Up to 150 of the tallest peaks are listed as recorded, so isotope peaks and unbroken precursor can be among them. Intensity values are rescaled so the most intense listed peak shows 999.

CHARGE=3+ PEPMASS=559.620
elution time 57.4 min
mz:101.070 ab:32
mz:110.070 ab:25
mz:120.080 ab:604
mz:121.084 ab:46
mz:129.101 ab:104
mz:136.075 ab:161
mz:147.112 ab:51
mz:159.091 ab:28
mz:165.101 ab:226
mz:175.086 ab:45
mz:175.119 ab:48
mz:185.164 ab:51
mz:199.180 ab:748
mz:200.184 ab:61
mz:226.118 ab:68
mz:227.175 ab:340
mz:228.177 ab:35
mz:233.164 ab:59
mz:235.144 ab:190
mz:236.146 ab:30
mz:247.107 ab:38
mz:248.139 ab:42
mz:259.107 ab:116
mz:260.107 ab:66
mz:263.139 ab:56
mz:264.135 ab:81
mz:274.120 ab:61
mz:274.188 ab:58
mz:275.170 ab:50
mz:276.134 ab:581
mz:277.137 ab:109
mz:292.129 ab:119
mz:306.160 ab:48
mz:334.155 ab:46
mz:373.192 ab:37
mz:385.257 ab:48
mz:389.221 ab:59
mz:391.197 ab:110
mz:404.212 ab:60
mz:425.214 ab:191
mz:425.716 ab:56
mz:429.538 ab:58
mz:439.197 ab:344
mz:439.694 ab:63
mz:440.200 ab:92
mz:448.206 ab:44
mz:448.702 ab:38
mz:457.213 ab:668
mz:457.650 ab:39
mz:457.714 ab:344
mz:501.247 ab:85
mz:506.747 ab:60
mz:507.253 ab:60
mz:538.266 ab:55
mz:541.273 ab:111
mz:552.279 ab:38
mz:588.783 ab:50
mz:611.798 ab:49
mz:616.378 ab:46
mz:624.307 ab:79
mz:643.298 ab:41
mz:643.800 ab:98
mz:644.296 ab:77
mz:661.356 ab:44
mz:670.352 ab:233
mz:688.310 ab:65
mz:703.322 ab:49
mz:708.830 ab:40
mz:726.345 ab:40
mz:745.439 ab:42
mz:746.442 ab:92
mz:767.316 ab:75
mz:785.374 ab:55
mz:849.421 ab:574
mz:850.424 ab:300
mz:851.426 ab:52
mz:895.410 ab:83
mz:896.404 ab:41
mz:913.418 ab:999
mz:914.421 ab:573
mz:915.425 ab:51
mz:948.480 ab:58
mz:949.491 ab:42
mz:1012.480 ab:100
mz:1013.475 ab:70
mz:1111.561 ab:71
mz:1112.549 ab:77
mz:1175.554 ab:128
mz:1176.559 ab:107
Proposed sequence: LLFQYVPQM[Oxidation]HEGAK
Match probability: 99%
Formula: C77H117N19O21S; Monoisotopic mass: 1675.8392 Da; Share of listed intensity explained: 79%; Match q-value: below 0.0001; Observed mass: 1675.838 Da
Ions assigned:
101.070,imm(Q)
110.070,imm(H)
120.080,imm(F)
121.084,imm(F) isotope
129.101,y1-H2O+
136.075,imm(Y)
147.112,y1+
199.180,a2+
200.184,a2+ isotope
226.118,int(PQ)
227.175,b2+
228.177,b2+ isotope
235.144,int(YV-CO)
236.146,int(YV-CO) isotope
248.139,int(FQ-CO)
263.139,int(YV)
264.135,int(QY-CO)
275.170,y3+
276.134,int(FQ)
277.137,int(FQ) isotope
292.129,int(QY)
391.197,int(QYV)
404.212,y4+
425.214,y8-CH4SO++
425.716,y8-CH4SO++ isotope
439.197,int(FQY)
440.200,int(FQY) isotope
448.206,y8-H2O++
448.702,y8-NH3++
457.213,y8++
457.714,y8++ isotope
506.747,y9++
507.253,y9++ isotope
538.266,int(FQYV)
541.273,y5+
552.279,int(LFQY)
624.307,y6-CH4SO+
643.298,y11-H2O++
643.800,y11-NH3++
644.296,y11-NH3++ isotope
688.310,y6+
849.421,y8-CH4SO+
850.424,y8-CH4SO+ isotope
851.426,y8-CH4SO+ 2nd isotope
895.410,y8-H2O+
913.418,y8+
914.421,y8+ isotope
915.425,y8+ 2nd isotope
1012.480,y9+
1013.475,y9+ isotope
1175.554,y10+
1176.559,y10+ isotope
Probably mixed in: MGAIQVTALGR (2+, m/z 558.81): y1+ 175.119, b3+ 260.107, b4+ 373.192, b5+ 501.247, y6+ 616.378

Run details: Sample origin: Toxoplasma gondii ME49. Sample conditions: strain: ME49; extract: in-gel tryptic digest. The digestion used trypsin. Data were collected on Orbitrap Eclipse.